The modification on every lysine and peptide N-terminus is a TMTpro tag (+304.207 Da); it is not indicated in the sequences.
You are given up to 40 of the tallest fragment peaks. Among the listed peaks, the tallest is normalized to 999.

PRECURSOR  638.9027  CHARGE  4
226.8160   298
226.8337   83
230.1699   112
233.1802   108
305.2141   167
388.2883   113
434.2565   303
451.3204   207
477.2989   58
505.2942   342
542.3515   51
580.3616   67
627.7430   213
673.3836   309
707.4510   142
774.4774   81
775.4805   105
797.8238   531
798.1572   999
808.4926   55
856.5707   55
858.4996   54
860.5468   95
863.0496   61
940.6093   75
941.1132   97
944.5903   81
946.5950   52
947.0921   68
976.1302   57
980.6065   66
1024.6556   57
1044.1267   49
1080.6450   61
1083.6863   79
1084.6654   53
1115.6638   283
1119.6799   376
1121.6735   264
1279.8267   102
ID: EAPAPAKPVKAEK
Match confidence: 99%
Mods: only the fixed ones; Formula: C92[13C]28H202N20[15N]8O30; Precursor mass error: -1.1 ppm; Matched intensity: 30%; Measured neutral mass: 2551.582 Da; Order not fixed by the main ion series: P5-A6, P8-V9, K10-A11
Interpreted peaks: 451.32 is y1 | 580.36 is y2 | 542.35 is y4^2 | 1279.83 is y6 | 856.57 is y7^2 | 940.61 is y9^2 | 976.13 is y10^2 | 1024.66 is y11^2 | 434.26 is b1 | 505.29 is b2 | 673.38 is b4 | 477.30 is a2 | 305.21 is cleaved tag | 941.11 is y9^2 isotope

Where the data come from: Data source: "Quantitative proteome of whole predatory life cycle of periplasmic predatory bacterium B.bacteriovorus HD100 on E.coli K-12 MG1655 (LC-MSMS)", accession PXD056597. Sample origin: Bdellovibrio bacteriovorus HD100. Recorded for this sample: strain: HD100 and K-12 MG1655; material: cell pellet; genotype: wild type; medium: Ca/HEPES buffer. The digesting enzyme was trypsin. Run on Orbitrap Fusion Lumos.